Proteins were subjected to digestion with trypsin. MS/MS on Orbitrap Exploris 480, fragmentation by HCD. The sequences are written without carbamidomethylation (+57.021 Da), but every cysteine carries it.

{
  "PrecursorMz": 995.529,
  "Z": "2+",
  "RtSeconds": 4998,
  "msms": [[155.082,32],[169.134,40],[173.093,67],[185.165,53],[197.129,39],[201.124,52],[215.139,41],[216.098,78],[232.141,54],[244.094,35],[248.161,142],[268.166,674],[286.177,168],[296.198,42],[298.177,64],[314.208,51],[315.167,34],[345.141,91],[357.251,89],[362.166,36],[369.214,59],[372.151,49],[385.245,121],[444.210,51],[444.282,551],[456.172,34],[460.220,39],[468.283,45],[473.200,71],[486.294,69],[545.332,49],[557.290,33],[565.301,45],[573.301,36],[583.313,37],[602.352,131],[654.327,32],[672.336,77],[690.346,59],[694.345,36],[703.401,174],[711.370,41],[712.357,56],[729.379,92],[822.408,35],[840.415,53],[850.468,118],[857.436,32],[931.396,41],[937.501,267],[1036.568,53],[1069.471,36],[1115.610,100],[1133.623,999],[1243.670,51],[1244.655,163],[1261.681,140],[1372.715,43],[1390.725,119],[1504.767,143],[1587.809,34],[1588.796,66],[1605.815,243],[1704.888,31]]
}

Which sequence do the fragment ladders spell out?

A neutral mass of 1989.043 Da follows from the precursor at m/z 995.529 with charge 2+.

Stepping through the y ions from the C-terminus, beginning from water plus a proton (19.018):
y2 248.161: +229.143 = a gap that could be K + T
y4 444.282: +196.121 = a gap that could be P + V
y5 545.332: +101.050 = T
y6 602.352: +57.020 = G
y7 703.401: +101.049 = T
y8 850.468: +147.067 = F
y9 937.501: +87.033 = S
y10 1036.568: +99.067 = V
y11 1133.623: +97.055 = P
y12 1261.681: +128.058 = Q
y13 1390.725: +129.044 = E
y14 1504.767: +114.042 = N
y15 1605.815: +101.048 = T
y16 1704.888: +99.073 = V
From the end of the y ladder to the whole peptide (MH+): 285.16 = a gap that could be E + R, or V + W

In the b series, reading runs from the N-terminus and begins at a proton (1.007):
b2 173.093: +172.086 = a gap that could be A + T
b3 286.177: +113.084 = L/I
b4 385.245: +99.068 = V
b5 486.294: +101.049 = T
b7 729.379: +243.085 = a gap that could be D + Q, or E + N, or G + W
b8 857.436: +128.057 = Q

These singly charged ions give only part of the sequence: [172.086 Da]LVTNEQPVSFTGT[196.121 Da][229.143 Da]. Read L as L or I.

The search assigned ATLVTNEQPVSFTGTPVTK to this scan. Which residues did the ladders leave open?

172.086 = AT (calculated 172.085)
196.121 = PV (calculated 196.121)
229.143 = TK (calculated 229.143)
The whole peptide comes to 1989.042 Da, against 1989.043 measured.

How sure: 99%
Fragment ions: b2-18 = 155.082; PV-28 internal = 169.134; b2 = 173.093; PV internal = 197.129; VT internal = 201.124; TL internal = 215.139; TN internal = 216.098; NE internal = 244.094; y2 = 248.161; b3-18 = 268.166; b3 = 286.177; TLV-18 internal = 296.198; TPV internal = 298.177; TLV internal = 314.208; VTN internal = 315.167; TNE internal = 345.141; a4 = 357.251; NEQ internal = 372.151; b4 = 385.245; VTNE internal = 444.210; y4 = 444.282; b5-18 = 468.283; TNEQ internal = 473.200; b5 = 486.294; y5 = 545.332; b6-17 = 583.313; y6 = 602.352; y7 = 703.401; b7-18 = 711.370; b7-17 = 712.357; b7 = 729.379; b8-17 = 840.415; y8 = 850.468; b8 = 857.436; y9 = 937.501; y10 = 1036.568; y11-18 = 1115.610; y11 = 1133.623; y12-18 = 1243.670; y12-17 = 1244.655; y12 = 1261.681; y13-18 = 1372.715; y13 = 1390.725; y14 = 1504.767; y15-18 = 1587.809; y15-17 = 1588.796; y15 = 1605.815; y16 = 1704.888